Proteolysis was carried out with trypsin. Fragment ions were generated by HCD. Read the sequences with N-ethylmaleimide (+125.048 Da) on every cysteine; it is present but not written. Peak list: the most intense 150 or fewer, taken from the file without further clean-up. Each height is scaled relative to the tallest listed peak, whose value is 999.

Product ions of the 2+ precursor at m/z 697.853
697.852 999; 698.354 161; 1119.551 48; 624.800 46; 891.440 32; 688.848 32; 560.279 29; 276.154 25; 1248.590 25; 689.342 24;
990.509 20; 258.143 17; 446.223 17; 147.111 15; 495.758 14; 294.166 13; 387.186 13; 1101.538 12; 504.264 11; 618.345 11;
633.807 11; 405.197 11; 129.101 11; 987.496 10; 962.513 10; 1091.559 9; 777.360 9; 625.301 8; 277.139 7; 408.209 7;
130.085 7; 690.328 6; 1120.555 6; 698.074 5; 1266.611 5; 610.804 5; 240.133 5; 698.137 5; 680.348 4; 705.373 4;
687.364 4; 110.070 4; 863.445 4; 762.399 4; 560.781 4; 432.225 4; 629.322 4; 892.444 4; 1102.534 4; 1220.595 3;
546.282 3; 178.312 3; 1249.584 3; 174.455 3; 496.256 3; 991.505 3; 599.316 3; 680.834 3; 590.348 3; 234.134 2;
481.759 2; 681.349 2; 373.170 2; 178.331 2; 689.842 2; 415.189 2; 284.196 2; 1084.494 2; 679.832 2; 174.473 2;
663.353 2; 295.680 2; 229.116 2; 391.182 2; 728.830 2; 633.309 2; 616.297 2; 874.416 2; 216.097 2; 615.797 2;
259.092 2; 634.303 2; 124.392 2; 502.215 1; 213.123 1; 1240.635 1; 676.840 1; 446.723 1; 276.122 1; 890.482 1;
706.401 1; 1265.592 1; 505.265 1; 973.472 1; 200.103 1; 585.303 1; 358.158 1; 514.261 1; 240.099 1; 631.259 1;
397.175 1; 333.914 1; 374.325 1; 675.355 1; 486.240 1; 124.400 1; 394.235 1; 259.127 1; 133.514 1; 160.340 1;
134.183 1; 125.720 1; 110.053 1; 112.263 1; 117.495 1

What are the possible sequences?
HRNPLSGEVEEK
Est. probability: 0.99

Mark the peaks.
110.070 (Imm-H) | 129.101 (y1-H2O) | 130.085 (y1-NH3) | 147.111 (y1) | 229.116 (internal-EV) | 258.143 (y2-H2O) | 259.092 (internal-EE) | 259.127 (y2-NH3) | 276.154 (y2) | 277.139 (b2-NH3) | 294.166 (b2) | 358.158 (internal-EVE) | 373.170 (internal-SGEV) | 387.186 (y3-H2O) | 391.182 (b3-NH3) | 405.197 (y3) | 408.209 (b3) | 446.223 (b8^2) | 446.723 (b8^2 M+1) | 495.758 (b9^2) | 496.256 (b9^2 M+1) | 504.264 (y4) | 505.265 (y4 M+1) | 560.279 (b10^2) | 560.781 (b10^2 M+1) | 590.348 (a5) | 615.797 (b11-H2O^2) | 616.297 (b11-H2O^2 M+1) | 618.345 (b5) | 624.800 (b11^2) | 625.301 (b11^2 M+1) | 629.322 (y11^2) | 633.309 (y5) | 687.364 (b6-H2O) | 688.848 (p-H2O^2) | 690.328 (y6) | 697.852 (p^2) | 698.354 (p^2 M+1) | 705.373 (b6) | 762.399 (b7) | 777.360 (y7) | 863.445 (a8) | 874.416 (b8-NH3) | 891.440 (b8) | 892.444 (b8 M+1) | 962.513 (a9) | 973.472 (b9-NH3) | 987.496 (y9) | 990.509 (b9) | 991.505 (b9 M+1) | 1091.559 (a10) | 1101.538 (y10) | 1102.534 (y10 M+1) | 1119.551 (b10) | 1120.555 (b10 M+1) | 1220.595 (a11) | 1248.590 (b11) | 1249.584 (b11 M+1)

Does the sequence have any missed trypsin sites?
Yes; the enzyme missed 1, after R2.